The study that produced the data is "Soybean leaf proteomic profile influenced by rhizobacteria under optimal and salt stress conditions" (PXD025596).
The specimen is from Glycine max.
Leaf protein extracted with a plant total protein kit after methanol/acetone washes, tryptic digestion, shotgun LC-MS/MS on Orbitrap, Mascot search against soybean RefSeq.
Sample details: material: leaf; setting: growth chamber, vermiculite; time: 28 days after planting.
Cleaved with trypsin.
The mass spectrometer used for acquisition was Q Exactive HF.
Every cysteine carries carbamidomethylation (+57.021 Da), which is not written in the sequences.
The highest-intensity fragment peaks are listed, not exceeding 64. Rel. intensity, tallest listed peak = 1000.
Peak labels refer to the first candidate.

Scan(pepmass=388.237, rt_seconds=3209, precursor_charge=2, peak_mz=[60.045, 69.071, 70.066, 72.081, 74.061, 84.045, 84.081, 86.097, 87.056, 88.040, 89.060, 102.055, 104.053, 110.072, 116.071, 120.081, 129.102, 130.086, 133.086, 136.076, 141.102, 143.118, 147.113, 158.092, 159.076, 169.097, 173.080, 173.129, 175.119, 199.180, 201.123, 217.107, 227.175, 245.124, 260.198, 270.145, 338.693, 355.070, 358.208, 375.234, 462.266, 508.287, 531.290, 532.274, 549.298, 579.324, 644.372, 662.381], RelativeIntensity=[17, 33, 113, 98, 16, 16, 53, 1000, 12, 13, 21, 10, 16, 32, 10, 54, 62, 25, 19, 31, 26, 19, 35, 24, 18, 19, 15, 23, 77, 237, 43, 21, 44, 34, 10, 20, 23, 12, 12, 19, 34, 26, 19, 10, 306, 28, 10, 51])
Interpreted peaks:
mz,ion
175.119,y1 +R
375.234,y3 +IS
462.266,y4 +S
549.298,y5 +S
662.381,y6 +L
227.175,b2 +IL
158.092,y1-NH3
245.124,y2-NH3
358.208,y3-NH3
531.290,y5-H2O
532.274,y5-NH3
644.372,y6-H2O
199.180,a2
173.129,internal LS-CO
201.123,internal LS
60.045,immonium S
86.097,immonium L/I
Matches:
- ILSSISR | 50%
- ILSSLSR | 50%